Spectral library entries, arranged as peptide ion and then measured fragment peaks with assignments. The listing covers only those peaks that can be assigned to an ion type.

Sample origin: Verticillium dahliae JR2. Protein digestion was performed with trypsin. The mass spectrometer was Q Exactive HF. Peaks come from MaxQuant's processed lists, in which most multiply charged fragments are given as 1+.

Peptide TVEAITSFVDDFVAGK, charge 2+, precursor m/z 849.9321
(120.081 0.05) immonium F
(129.102 0.09) y1-H2O
(147.113 0.06) y1
(173.094 0.05) int(EA-CO)
(173.129 1.00) a2
(183.077 0.05) int(EA-H2O)
(183.113 0.03) b2-H2O
(201.089 0.22) int(EA)
(201.124 0.73) b2
(204.135 0.15) y2
(215.139 0.06) int(IT)
(229.119 0.06) int(VE)
(268.165 0.07) int(AIT-H2O)
(275.171 0.34) y3
(286.176 0.07) int(AIT)
(296.161 0.04) int(EAI-H2O)
(300.156 0.10) int(VEA)
(312.155 0.08) b3-H2O
(314.172 0.07) int(EAI)
(330.166 0.53) b3
(362.168 0.04) int(FVD)
(373.209 0.05) a4
(374.241 0.19) y4
(378.130 0.05) int(DDF)
(383.193 0.18) b4-H2O
(401.203 0.75) b4
(415.217 0.06) int(EAIT)
(435.225 0.03) int(TSFV)
(477.197 0.10) int(FVDD)
(486.293 0.05) a5
(496.277 0.10) b5-H2O
(514.291 0.08) b5
(521.309 0.21) y5
(597.327 0.03) b6-H2O
(636.336 0.19) y6
(751.363 0.26) y7
(997.499 0.32) y9
(1084.532 0.50) y10
(1167.570 0.05) y11-H2O
(1185.579 0.93) y11
(1298.663 0.25) y12
(1369.698 0.17) y13
(1498.742 0.15) y14
Est. probability: 99%

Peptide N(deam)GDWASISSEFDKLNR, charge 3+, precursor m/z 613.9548
(145.062 0.10) a2
(159.077 0.03) int(AS)
(159.092 0.43) immonium W
(173.056 0.20) b2
(173.129 0.28) int(SI-CO)
(175.119 0.07) y1
(201.124 0.12) int(SI)
(230.129 0.03) int(WA-CO)
(258.124 0.02) int(WA)
(270.074 0.02) b3-H2O
(274.119 0.08) int(DW-CO)
(288.083 0.29) b3
(289.161 0.07) y2
(302.114 0.10) int(DW)
(327.144 0.04) int(WAS-H2O)
(345.155 0.05) int(WAS)
(359.194 0.02) int(ASIS)
(402.248 0.08) y3
(446.167 0.11) a4
(461.242 0.02) y7++
(474.160 0.04) b4
(530.341 0.22) y4
(539.273 0.01) y9-H2O++
(639.328 0.05) y11-H2O++
(645.370 0.14) y5
(776.895 0.03) y13++
(792.434 0.04) y6
(921.476 0.09) y7
(1008.512 0.36) y8
(1078.507 0.02) y9-NH3
(1095.543 1.00) y9
(1208.626 0.26) y10
(1295.662 0.51) y11
(1348.685 0.09) y12-H2O
(1366.697 0.48) y12
Est. probability: 95%